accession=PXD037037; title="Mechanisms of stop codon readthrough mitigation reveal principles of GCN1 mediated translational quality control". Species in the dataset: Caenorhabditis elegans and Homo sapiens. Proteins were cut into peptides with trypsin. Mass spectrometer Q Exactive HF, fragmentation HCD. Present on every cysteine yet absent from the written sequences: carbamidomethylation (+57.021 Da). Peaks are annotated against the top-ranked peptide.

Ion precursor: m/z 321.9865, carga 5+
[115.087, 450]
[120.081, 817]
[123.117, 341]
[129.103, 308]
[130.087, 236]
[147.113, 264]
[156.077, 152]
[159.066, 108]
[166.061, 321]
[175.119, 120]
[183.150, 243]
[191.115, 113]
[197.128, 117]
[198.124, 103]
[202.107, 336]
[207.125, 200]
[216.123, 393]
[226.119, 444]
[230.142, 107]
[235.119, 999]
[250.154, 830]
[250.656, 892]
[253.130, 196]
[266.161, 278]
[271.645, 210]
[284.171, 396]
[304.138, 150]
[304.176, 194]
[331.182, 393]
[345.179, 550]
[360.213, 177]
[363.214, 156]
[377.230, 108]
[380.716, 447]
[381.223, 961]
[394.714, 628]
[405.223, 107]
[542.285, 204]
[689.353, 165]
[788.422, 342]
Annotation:
- 120.081: imm. F
- 129.103: y1-H2O
- 130.087: y1-NH3
- 147.113: y1
- 191.115: y3^2+
- 197.128: b2
- 266.161: y2-H2O
- 284.171: y2
- 360.213: y6^2+
- 363.214: y3-H2O
- 381.223: y3
- 394.714: b7^2+
- 405.223: internal PLGH
- 542.285: internal PLGHH
- 689.353: internal PLGHHF
- 788.422: b7
Putative IDs:
  VPLGHHFVPQIPHK	strong, 90%
Theoretical neutral mass: 1604.8940 Da; Precursor mass error: +1.3 ppm; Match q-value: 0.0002; Source protein: ZM domain-containing protein (hpo-34, K8FDY0); Location: 1663-1676